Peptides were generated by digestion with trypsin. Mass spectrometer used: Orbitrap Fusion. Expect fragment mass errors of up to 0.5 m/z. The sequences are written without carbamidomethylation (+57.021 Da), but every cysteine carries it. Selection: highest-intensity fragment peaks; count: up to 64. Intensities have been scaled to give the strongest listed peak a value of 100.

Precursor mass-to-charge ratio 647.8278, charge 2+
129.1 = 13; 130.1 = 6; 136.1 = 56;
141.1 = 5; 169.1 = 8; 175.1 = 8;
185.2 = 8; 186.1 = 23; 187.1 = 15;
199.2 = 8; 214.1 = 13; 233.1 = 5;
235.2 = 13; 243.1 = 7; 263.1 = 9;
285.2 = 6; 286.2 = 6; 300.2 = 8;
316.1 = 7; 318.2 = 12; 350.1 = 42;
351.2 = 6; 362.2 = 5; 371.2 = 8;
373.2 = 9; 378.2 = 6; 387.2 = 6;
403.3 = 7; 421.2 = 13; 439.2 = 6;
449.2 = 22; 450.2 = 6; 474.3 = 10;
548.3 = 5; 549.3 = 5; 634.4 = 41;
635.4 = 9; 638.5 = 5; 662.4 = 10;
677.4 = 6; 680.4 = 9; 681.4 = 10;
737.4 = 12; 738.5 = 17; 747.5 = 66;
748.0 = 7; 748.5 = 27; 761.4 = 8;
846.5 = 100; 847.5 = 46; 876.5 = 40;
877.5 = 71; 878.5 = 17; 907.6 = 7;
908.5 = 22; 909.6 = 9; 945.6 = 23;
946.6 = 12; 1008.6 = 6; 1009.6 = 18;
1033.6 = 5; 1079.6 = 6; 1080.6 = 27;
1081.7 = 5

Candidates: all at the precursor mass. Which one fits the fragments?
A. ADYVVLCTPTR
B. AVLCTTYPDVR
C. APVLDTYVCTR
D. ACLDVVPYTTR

ADYVVLCTPTR, choice A.

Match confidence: 99%
Assignments: imm. Y 136.1; b2-H2O+ 169.1; y1+ 175.1; b2+ 187.1; b3+ 350.1; b3+ M+1 351.2; y3+ 373.2; a4+ 421.2; b4+ 449.2; b4+ M+1 450.2; y4+ 474.3; b5+ 548.3; y5+ 634.4; y5+ M+1 635.4; y6+ 747.5; y7+ 846.5; y7+ M+1 847.5; y8+ 945.6; y8+ M+1 946.6